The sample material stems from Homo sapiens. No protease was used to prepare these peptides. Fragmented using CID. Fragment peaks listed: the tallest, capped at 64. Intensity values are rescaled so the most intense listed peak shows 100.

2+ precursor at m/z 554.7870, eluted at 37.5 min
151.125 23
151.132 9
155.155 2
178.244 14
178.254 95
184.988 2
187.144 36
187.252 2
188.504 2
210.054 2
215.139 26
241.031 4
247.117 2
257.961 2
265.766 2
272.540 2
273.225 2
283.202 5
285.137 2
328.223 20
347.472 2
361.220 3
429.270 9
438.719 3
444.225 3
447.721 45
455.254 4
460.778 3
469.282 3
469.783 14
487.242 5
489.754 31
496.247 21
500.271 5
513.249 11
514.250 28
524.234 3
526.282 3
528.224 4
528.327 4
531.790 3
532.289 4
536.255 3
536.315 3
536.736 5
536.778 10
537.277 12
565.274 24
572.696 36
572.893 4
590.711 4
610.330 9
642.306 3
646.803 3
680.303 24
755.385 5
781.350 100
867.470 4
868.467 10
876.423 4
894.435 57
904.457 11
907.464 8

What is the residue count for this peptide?
Residue count: 10.

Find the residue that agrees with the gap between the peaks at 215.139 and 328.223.
The two peaks differ by 113.084; this matches leucine or isoleucine (L/I), residue mass 113.084.

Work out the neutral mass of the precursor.
Take the m/z, subtract 1.00728, multiply what remains by 2, and you get 1107.559 Da.

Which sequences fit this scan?
TLITDGM[Oxidation]RSV
Probability: 99%

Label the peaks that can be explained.
187.144 a2; 215.139 b2; 328.223 b3; 361.220 y3; 429.270 b4; 438.719 y8-H2O^2; 447.721 y8^2; 487.242 b9-H2O^2; 496.247 b9^2; 526.282 b5-H2O; 565.274 y5; 680.303 y6; 781.350 y7; 876.423 y8-H2O; 894.435 y8; 904.457 b8

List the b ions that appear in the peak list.
b2, b3, b4, b8 and b9.